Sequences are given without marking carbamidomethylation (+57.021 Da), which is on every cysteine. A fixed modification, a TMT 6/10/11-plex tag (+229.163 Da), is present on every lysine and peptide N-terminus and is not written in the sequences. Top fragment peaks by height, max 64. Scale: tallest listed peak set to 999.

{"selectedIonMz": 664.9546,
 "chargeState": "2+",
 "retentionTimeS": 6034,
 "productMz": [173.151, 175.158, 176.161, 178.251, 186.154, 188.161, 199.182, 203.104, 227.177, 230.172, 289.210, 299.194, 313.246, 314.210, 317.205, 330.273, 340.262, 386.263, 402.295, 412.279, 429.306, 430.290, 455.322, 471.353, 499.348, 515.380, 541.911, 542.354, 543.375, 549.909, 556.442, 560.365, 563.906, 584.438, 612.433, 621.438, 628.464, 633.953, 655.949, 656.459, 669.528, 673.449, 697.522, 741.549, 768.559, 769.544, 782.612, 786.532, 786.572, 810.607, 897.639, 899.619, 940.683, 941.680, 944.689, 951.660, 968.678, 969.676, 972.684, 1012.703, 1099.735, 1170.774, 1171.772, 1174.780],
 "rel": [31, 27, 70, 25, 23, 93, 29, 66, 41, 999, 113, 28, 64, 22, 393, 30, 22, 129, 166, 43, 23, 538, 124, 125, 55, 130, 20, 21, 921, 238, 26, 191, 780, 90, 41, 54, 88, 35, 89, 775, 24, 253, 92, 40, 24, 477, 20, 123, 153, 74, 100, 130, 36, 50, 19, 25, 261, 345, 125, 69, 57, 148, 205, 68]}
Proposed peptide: SLLILKPS (99%)
Modifications: only the fixed ones
Calculated mass: 1327.8845 Da
Intensity explained: 72%
Cleavages seen: 7 of 7
Source protein: Large ribosomal subunit protein uL3 (rplC, Q250N2)
Protein positions: 201-208
Protein's organism: Desulfitobacterium hafniense
Measured neutral mass: 1327.895 Da
Peak annotations: 203.104 y2 +PS, 560.365 y3 +K, 673.449 y4 +L, 786.532 y5 +I, 899.619 y6 +L, 1012.703 y7 +L, 317.205 b1 +S, 430.290 b2 +L, 543.375 b3 +L, 656.459 b4 +I, 769.544 b5 +L, 563.906 b6(2+) +K, 612.433 b7(2+) +P, 542.354 y3-H2O, 412.279 b2-H2O, 289.210 a1, 402.295 a2, 515.380 a3, 628.464 a4, 741.549 a5, 655.949 precursor-H2O(2+), 199.182 internal LL-CO, 227.177 internal LL, 340.262 internal LLI, 455.322 internal KP, 471.353 internal LK, 584.438 internal ILK, 697.522 internal LILK, 230.172 tag ion

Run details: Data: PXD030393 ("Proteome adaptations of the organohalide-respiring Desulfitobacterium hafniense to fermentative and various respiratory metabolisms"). The analysed material came from Desulfitobacterium hafniense DCB-2. Sample details: strain: DCB-2; material: cells; extract: OFF-Gel peptide fraction; fraction: 12. Digest: trypsin. Spectra were acquired by HCD fragmentation; the instrument was Orbitrap Fusion Lumos.